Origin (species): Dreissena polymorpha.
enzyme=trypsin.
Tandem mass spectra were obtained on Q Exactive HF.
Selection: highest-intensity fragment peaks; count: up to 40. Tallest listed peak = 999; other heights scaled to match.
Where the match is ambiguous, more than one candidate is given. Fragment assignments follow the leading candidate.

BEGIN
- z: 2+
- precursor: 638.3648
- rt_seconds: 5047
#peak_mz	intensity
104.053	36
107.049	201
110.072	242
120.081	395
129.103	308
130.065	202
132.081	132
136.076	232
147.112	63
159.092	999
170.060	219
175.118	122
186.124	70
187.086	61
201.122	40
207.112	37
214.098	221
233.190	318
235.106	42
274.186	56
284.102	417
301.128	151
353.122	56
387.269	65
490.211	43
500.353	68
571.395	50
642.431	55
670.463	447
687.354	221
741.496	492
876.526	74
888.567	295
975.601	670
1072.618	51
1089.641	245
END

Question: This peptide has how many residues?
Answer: Peptide length = 11 residues.

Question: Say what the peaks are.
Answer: immonium W at 159.09, y9+ at 975.60, y7+ at 741.50, y6+ at 670.46, b2-NH3+ at 284.10, immonium F at 120.08, y8+ at 888.57, y10+ at 1089.64, b2+ at 301.13, y4+ at 500.35, y3+ at 387.27, y2+ at 274.19, y10-NH3+ at 1072.62, SF internal at 235.11, SF-CO internal at 207.11

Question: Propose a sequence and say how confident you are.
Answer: WNSFAGLLIRV - near certain

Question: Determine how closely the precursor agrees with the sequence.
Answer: That is an error of +1.2 ppm, since the calculated m/z is 638.3640.